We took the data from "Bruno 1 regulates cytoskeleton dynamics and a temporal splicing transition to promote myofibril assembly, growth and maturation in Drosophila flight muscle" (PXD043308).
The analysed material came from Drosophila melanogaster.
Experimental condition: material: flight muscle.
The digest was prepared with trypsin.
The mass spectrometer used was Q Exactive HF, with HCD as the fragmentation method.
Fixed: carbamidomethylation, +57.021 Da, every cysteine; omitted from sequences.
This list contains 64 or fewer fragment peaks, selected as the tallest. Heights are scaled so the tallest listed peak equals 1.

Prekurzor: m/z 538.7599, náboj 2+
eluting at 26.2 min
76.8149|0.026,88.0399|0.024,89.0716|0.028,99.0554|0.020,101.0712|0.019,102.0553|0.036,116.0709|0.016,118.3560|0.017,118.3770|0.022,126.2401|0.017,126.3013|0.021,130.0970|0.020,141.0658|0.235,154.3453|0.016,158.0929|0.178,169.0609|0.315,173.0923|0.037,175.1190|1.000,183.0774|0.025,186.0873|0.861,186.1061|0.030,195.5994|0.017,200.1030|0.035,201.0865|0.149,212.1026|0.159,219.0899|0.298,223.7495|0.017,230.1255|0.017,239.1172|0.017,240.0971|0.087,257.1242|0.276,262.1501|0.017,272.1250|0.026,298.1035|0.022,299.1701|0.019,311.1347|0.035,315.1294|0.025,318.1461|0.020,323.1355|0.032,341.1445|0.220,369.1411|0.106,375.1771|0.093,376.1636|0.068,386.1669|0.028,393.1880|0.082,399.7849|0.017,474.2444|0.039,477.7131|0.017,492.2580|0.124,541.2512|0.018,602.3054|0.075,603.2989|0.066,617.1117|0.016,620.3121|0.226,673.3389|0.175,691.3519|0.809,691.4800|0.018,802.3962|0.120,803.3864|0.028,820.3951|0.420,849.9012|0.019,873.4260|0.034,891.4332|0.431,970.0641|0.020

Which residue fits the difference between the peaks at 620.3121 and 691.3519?
Difference 71.0398, in line with alanine (A) (residue mass 71.0371).

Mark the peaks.
* 101.0712 = imm. Q
* 102.0553 = imm. E
* 158.0929 = a2
* 169.0609 = b2-17
* 173.0923 = internal AE-28
* 175.1190 = y1
* 183.0774 = internal AE-18
* 186.0873 = b2
* 200.1030 = internal AQ
* 201.0865 = internal AE
* 240.0971 = b3-17
* 257.1242 = b3
* 272.1250 = internal AEA
* 299.1701 = internal AQV
* 315.1294 = internal NAE
* 318.1461 = internal VW[Dioxidation]
* 369.1411 = b4-17
* 375.1771 = y2-18
* 376.1636 = y2-17
* 386.1669 = b4
* 393.1880 = y2
* 474.2444 = y3-18
* 492.2580 = y3
* 602.3054 = y4-18
* 620.3121 = y4
* 691.3519 = y5
* 820.3951 = y6
* 873.4260 = y7-18
* 891.4332 = y7

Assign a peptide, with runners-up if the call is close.
ANAEAQVW[Dioxidation]R
Estimated confidence: fairly confident
Next best: none close

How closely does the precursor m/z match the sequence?
The m/z should be 538.7596 in theory, so the error is +0.5 ppm.

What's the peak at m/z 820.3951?
The ion observed at m/z 820.3951 is y6. It represents the last 6 residues (EAQVWR), charge 1+.

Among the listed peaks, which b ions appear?
b2, b3 and b4.